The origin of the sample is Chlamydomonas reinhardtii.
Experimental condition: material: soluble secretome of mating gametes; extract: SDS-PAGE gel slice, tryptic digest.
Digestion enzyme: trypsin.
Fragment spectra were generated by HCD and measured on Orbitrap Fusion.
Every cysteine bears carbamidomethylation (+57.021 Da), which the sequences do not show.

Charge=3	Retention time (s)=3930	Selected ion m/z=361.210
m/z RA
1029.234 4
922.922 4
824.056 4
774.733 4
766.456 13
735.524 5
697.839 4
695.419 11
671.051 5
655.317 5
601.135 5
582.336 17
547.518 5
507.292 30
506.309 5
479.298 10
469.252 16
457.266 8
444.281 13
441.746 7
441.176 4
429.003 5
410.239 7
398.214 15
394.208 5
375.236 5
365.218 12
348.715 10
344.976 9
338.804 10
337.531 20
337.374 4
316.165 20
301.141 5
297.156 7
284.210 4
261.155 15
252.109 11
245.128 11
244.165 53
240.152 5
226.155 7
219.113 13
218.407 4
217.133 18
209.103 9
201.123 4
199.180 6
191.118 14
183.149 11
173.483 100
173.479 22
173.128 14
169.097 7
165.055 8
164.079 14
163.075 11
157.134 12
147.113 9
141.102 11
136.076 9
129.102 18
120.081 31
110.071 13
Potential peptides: {"APFALLAHNK": "very strong, 99%"}
Modified residues: none
Theoretical neutral mass: 1080.6080 Da
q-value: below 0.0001
Protein: MEKHLA domain-containing protein (CHLRE_03g186000v5, A0A2K3DY23)
Protein's organism: Chlamydomonas reinhardtii
Residues the ladder does not order: none
Explained peaks: 110.07 [immonium H], 120.08 [immonium F], 129.10 [y1-H2O], 141.10 [a2], 147.11 [y1], 169.10 [b2], 261.16 [y2], 316.17 [b3], 337.53 [y9+++], 398.21 [y3], 457.27 [y8++], 469.25 [y4], 582.34 [y5], 695.42 [y6], 766.46 [y7]